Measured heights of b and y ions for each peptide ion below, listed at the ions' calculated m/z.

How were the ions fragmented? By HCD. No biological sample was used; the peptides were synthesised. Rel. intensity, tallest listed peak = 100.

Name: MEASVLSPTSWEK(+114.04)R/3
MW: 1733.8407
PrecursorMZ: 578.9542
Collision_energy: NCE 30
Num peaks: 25
175.119 8 y(1)
261.090 68 b(2)
332.127 21 b(3)
366.693 5 y(4)++
410.209 6 y(5)++
417.257 22 y(2)
419.159 9 b(4)
460.733 4 y(6)++
509.259 100 y(7)++
518.228 11 b(5)
546.299 37 y(3)
552.775 33 y(8)++
609.317 7 y(9)++
631.312 6 b(6)
658.852 4 y(10)++
702.367 5 y(11)++
718.344 5 b(7)
732.379 36 y(4)
737.886 9 y(12)++
802.407 6 y(13)++
819.411 71 y(5)
920.458 33 y(6)
1017.511 91 y(7)
1104.543 45 y(8)
1217.627 12 y(9)

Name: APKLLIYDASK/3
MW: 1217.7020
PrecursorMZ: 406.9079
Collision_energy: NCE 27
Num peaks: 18
147.113 10 y(1)
169.097 4 b(2)
234.145 22 y(2)
262.184 3 b(5)++
292.140 14 y(5)++
297.192 5 b(3)
305.182 36 y(3)
348.682 2 y(6)++
410.276 22 b(4)
420.209 56 y(4)
523.360 84 b(5)
525.813 6 y(9)++
574.340 14 y(10)++
583.272 100 y(5)
636.444 28 b(6)
696.356 13 y(6)
809.440 6 y(7)
922.524 8 y(8)

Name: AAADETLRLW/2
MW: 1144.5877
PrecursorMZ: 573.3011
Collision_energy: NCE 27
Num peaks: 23
143.081 75 b(2)
205.097 28 y(1)
214.119 25 b(3)
318.181 20 y(2)
329.146 18 b(4)
409.232 2 y(6)++
414.714 11 b(8)++
458.188 8 b(5)
466.745 3 y(7)++
471.256 1 b(9)++
474.282 31 y(3)
502.264 11 y(8)++
537.783 4 y(9)++
559.236 5 b(6)
587.366 37 y(4)
672.320 2 b(7)
688.414 72 y(5)
817.457 61 y(6)
828.421 31 b(8)
932.484 99 y(7)
941.505 32 b(9)
1003.521 100 y(8)
1074.558 7 y(9)